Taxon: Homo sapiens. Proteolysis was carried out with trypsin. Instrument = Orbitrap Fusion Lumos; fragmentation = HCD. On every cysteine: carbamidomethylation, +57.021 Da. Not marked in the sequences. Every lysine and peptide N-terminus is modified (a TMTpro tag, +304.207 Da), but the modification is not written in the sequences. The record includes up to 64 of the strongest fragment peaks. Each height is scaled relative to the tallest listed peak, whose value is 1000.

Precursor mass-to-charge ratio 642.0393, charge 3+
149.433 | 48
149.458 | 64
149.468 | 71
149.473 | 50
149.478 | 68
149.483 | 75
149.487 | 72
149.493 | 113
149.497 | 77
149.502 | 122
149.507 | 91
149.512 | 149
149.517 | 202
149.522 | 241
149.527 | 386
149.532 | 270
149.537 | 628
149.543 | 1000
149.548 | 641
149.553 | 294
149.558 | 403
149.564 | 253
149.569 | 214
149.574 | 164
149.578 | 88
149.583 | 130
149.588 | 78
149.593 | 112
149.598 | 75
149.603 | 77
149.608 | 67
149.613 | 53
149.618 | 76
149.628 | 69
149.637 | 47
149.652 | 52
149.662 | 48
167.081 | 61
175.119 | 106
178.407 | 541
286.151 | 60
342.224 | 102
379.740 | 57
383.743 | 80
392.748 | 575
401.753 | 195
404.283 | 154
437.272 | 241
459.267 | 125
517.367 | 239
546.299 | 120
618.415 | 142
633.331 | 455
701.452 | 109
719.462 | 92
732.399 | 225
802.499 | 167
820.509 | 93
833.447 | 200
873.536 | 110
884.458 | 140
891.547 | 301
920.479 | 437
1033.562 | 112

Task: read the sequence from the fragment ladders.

The precursor ion at m/z 642.0393 carries charge 3+, so its neutral mass is 1923.096 Da.

y series read C-terminus first; origin at water plus a proton (19.018):
y1 175.119: +156.101 = R
y? 459.267: +284.148 = a mass that would fit Q + R
y? 546.299: +87.032 = S
y? 633.331: +87.032 = S
y? 732.399: +99.068 = V
y? 833.447: +101.048 = T
y? 920.479: +87.032 = S
y? 1033.562: +113.083 = L/I
From the final y ion to the whole peptide (MH+): 890.54 = a stretch of undetermined residues

Start at 1.007 (a proton) and follow the b series from the N-terminus:
b1 404.283: +403.276 = V with the terminal +304.21
b2 517.367: +113.084 = L/I
b3 618.415: +101.048 = T
b4 719.462: +101.047 = T
b5 820.509: +101.047 = T
b6 891.547: +71.038 = A

These singly charged ions give only part of the sequence: VLTTTALSTVSS{284.148}R. Mass does not tell L from I, so L stands for either.

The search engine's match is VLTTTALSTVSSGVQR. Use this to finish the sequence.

GVQ accounts for the 284.148 gap (calc. 284.148).
Calculated mass 1923.096 Da; observed 1923.096 Da.

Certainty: 0.99
Ion assignments: 175.12 [y1], 459.27 [y4], 546.30 [y5], 633.33 [y6], 732.40 [y7], 833.45 [y8], 920.48 [y9], 1033.56 [y10], 404.28 [b1], 517.37 [b2], 618.42 [b3], 719.46 [b4], 820.51 [b5], 891.55 [b6], 286.15 [y2-NH3], 701.45 [b4-H2O], 802.50 [b5-H2O], 873.54 [b6-H2O]